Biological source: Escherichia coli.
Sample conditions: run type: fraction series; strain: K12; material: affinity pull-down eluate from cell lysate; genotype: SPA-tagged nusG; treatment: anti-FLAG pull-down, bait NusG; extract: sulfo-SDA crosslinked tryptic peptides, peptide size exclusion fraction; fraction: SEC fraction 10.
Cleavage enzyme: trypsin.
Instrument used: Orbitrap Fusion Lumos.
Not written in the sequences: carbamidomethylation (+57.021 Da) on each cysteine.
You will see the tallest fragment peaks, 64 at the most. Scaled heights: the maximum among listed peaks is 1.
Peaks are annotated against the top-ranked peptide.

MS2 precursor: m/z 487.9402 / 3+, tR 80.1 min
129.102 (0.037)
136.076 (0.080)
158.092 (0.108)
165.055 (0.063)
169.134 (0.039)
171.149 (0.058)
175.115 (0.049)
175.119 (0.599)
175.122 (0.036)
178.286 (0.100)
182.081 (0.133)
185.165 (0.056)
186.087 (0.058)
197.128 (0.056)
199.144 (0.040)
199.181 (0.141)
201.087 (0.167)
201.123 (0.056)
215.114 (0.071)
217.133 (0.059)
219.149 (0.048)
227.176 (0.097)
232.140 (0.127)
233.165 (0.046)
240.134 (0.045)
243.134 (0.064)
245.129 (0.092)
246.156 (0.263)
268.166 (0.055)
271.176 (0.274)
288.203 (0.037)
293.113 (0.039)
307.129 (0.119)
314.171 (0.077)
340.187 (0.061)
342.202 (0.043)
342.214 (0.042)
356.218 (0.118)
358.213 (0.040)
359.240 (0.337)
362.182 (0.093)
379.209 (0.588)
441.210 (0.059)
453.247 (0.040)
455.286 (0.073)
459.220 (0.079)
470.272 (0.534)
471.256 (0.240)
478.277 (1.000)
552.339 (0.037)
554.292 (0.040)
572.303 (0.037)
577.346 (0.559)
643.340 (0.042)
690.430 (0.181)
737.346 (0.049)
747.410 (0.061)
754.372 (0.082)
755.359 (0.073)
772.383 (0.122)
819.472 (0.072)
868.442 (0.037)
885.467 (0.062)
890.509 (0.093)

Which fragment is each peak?
478.277 -> y4, 175.119 -> y1, 379.209 -> y3, 577.346 -> y5, 690.430 -> y6, 201.087 -> internal AE, 232.140 -> y2, 772.383 -> b8, 158.092 -> y1-NH3, 890.509 -> y8, 362.182 -> y3-NH3, 754.372 -> b8-H2O, 459.220 -> b5, 314.171 -> internal LAE, 755.359 -> b8-NH3, 819.472 -> y7, 215.114 -> y2-NH3, 243.134 -> internal EL, 885.467 -> b9, 441.210 -> b5-H2O, 171.149 -> internal VV-CO, 201.123 -> internal SL, 240.134 -> b3-H2O, 342.202 -> internal ELV, 643.340 -> b7, 554.292 -> b6-H2O, 199.144 -> internal VV, 572.303 -> b6, 868.442 -> b9-NH3

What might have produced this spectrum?
1) LGSNSLAELVVFGR, 0.99

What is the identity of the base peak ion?
The peak at m/z 478.277 comes from y4, that is, the last 4 residues (VFGR), charge 1+.